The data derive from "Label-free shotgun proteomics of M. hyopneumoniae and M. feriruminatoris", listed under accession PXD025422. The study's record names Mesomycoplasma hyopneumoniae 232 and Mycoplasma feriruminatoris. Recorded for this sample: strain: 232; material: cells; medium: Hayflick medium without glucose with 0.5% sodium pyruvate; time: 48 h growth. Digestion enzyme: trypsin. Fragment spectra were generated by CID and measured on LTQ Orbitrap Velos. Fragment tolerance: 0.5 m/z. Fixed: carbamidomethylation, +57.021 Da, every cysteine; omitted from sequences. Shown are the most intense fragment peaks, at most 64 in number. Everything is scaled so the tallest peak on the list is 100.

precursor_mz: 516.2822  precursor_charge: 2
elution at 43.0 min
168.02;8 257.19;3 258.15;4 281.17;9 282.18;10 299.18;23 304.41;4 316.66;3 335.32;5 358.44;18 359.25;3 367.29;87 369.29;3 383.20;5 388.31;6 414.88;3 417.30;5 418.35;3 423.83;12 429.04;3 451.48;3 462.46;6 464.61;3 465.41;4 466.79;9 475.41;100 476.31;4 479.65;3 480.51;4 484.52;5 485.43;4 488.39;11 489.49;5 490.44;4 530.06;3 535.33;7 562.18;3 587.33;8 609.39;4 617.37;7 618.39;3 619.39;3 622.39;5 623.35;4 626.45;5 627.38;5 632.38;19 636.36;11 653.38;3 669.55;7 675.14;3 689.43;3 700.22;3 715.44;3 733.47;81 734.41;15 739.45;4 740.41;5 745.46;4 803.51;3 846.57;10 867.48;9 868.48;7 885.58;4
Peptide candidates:
1. QGLPTM(+15.99)LQK (high)
Modified residues: oxidation on M6 | Formula: C44H78N12O14S | Theoretical neutral mass: 1030.5481 Da | Share of listed intensity explained: 51% | Bond coverage: 5 of 8 | From protein: PB1 domain-containing protein (mhp683, Q5ZZM4) | Position in protein: 241-249 | Species: Mesomycoplasma hyopneumoniae
Annotation: 367.29 (y6^2+); 733.47 (y6); 299.18 (b3); 358.44 (y6-18^2+); 734.41 (y6 iso1); 423.83 (y7^2+); 636.36 (y5); 846.57 (y7); 282.18 (b3-17); 281.17 (b3-18); 867.48 (b8-18); 168.02 (b2-18); 535.33 (y4); 388.31 (y3); 740.41 (b7-17); 739.45 (b7-18); 258.15 (y2-17); 715.44 (y6-18); 257.19 (y2-18)